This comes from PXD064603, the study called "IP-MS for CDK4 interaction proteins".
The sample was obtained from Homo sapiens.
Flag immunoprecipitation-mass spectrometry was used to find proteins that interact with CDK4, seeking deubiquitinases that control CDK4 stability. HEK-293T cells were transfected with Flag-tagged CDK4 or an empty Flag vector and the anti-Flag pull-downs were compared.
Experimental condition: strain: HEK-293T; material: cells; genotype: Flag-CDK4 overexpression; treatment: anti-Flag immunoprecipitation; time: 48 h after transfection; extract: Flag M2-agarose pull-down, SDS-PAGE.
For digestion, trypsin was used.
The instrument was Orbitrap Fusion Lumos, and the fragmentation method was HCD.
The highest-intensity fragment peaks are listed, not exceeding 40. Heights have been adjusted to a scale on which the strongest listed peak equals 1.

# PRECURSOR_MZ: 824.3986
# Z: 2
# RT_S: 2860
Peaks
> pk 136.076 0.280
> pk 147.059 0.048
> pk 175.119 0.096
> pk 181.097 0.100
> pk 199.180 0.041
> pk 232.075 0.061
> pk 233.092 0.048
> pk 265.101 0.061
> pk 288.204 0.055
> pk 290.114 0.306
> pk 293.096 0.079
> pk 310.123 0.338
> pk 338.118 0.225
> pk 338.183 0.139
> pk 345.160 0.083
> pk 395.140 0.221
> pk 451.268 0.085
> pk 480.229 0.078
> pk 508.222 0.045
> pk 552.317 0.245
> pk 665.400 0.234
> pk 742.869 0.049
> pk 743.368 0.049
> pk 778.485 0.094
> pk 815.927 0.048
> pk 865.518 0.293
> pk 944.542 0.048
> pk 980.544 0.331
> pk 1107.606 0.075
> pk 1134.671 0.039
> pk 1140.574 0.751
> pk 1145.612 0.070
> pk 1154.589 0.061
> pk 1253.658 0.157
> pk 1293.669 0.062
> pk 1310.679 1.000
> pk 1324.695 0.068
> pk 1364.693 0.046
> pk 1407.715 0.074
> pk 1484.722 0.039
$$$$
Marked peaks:
175.119,y1
338.183,y2
451.268,y3
552.317,y4
665.400,y5
778.485,y6
865.518,y7
980.544,y8
1140.574,y9
1253.658,y10
1310.679,y11
1484.722,y12
742.869,y12 2+
338.118,b2
395.140,b3
508.222,b4
310.123,a2
480.229,a4
232.075,C[+71.0371]G internal
345.160,C[+71.0371]GL internal
136.076,Y immonium
743.368,y12 2+ iso1
Candidate: YC[+71.0371]GLC[+57.0215]DSIITIYR (90%)
Molecular formula: C72H114N18O22S2
Theoretical neutral mass: 1646.7796 Da
Precursor error: +1.8 ppm
Explained intensity: 79%
Backbone bonds with an ion: 12 of 12
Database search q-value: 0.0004
Protein match: Mitochondrial carrier homolog 2 (MTCH2, Q9Y6C9)
Location: 159-171
Organism: Homo sapiens
Residues the ladder does not order: none